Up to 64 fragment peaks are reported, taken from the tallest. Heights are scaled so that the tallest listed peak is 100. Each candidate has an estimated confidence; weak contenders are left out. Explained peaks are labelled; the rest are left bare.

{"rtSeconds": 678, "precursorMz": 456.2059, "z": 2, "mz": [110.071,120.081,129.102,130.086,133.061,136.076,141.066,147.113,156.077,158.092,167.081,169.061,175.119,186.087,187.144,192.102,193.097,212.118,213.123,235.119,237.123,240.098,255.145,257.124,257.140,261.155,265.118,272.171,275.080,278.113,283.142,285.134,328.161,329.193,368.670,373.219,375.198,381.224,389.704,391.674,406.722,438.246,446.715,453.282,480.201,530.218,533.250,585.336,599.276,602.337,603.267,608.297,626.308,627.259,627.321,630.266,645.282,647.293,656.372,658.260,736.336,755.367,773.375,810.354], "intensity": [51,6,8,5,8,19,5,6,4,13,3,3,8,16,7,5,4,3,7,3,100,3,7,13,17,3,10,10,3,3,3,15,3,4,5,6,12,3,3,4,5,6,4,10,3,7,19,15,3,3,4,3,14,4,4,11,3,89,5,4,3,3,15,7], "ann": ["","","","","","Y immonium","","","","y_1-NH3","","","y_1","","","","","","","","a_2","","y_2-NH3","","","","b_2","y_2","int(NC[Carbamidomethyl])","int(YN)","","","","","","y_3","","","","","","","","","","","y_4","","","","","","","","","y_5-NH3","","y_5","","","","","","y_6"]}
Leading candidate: TYNC[Carbamidomethyl]TPR [99%]
Mods: carbamidomethylation on C4
Molecular formula: C37H58N12O13S
Error: +0.6 ppm
Explained intensity: 47%
Backbone bonds with an ion: 6 of 6
Taxon: Phaffia rhodozyma
Precursor neutral mass: 910.397 Da
Residues the ladder does not order: none
Likely interfering peptide: HFGMGPHK/2 at m/z 455.72, with y_1 (147.113); b_2 (285.134); y_3 (381.224); y_4 (438.246); b_5 (530.218); y_6 (626.308); y_7 (773.375)

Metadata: In terms of species, the sample is from Phaffia rhodozyma. Sample details: strain: CBS 6938; material: cells; time: 12 h culture; extract: K-ε-GG ubiquitin remnant peptide enrichment. Enzyme used for proteolysis: trypsin. The instrument in this experiment was Q Exactive HF-X; ions were fragmented by HCD.